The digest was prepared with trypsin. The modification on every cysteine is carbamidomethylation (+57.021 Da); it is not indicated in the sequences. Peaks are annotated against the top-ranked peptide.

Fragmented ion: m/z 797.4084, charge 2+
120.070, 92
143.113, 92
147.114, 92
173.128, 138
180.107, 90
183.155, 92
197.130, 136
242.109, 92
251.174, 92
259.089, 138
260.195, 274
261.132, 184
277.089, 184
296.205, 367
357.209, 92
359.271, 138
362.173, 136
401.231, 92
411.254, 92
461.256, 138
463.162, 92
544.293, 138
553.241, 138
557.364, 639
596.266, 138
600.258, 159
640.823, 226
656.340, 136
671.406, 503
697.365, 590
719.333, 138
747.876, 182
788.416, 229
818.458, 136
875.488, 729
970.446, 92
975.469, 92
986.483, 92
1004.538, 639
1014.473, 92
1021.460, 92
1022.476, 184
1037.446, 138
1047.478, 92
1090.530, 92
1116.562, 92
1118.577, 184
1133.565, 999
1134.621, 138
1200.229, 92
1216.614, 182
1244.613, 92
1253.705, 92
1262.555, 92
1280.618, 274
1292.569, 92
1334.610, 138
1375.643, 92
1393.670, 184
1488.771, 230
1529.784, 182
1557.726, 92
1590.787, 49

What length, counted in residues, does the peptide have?
14 residues long.

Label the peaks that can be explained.
147.114 → y1 +K
260.195 → y2 +I
359.271 → y3 +V
557.364 → y5 +PT
671.406 → y6 +N
818.458 → y7 +F
875.488 → y8 +G
1004.538 → y9 +E
1133.565 → y10 +E
1280.618 → y11 +M[Oxidation]
640.823 → y11++
1393.670 → y12 +L
697.365 → y12++
747.876 → y13++ +T
461.256 → b4
719.333 → b6 +EE
1037.446 → b9 +GFN
1334.610 → b12 +PTV
401.231 → y7-NH3++
1116.562 → y10-NH3
1216.614 → y11-CH4SO
1375.643 → y12-H2O
296.205 → b3-H2O
173.128 → a2
788.416 → precursor-H2O++
259.089 → internal EE
277.089 → internal M[Oxidation]E
362.173 → internal TLM[Oxidation]
411.254 → internal PTVI

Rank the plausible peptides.
VTLM[Oxidation]EEGFNPTVIK
ID confidence: 0.99

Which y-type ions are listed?
y1, y2, y3, y5, y6, y7, y8, y9, y10, y11, y12 and y13.

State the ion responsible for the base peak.
Peak m/z 1133.565 -> y10: the last 10 residues (EEGFNPTVIK), charge 1+.

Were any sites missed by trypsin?
No, none.

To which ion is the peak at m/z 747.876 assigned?
At m/z 747.876: y13++, corresponding to the last 13 residues (TLMEEGFNPTVIK), charge 2+.